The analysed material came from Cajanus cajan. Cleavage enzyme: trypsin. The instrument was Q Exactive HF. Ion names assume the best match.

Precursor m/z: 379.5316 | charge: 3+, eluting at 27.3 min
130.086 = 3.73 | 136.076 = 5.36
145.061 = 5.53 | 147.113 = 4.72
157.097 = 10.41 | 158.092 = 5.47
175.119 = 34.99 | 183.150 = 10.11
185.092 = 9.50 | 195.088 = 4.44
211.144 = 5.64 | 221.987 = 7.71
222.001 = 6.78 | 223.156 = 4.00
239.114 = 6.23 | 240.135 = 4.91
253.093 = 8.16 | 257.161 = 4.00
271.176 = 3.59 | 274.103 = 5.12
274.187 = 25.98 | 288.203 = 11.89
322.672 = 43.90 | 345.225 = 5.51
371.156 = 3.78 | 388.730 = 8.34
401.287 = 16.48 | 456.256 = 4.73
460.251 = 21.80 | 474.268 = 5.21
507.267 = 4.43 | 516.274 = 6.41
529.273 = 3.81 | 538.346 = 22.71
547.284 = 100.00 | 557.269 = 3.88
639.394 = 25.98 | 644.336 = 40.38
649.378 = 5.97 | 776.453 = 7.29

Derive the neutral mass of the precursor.
A neutral mass of 1135.573 Da follows from (m/z − 1.00728) × 3.

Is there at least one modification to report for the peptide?
Negative.

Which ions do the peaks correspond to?
175.119 is y(1) +R, 288.203 is y(2) +L, 401.287 is y(3) +I, 538.346 is y(4) +H, 639.394 is y(5) +T, 776.453 is y(6) +H, 388.730 is y(6)^2, 145.061 is b(2) +SG, 158.092 is y(1)-17, 271.176 is y(2)-17, 516.274 is y(9)-18^2, 274.103 is int. GTD

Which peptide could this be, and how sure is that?
SGTDHTHILR
Confidence: very strong

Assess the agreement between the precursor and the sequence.
The calculated m/z is 379.5317, so the error is -0.4 ppm.

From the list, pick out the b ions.
b2.

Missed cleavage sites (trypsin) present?
No, none.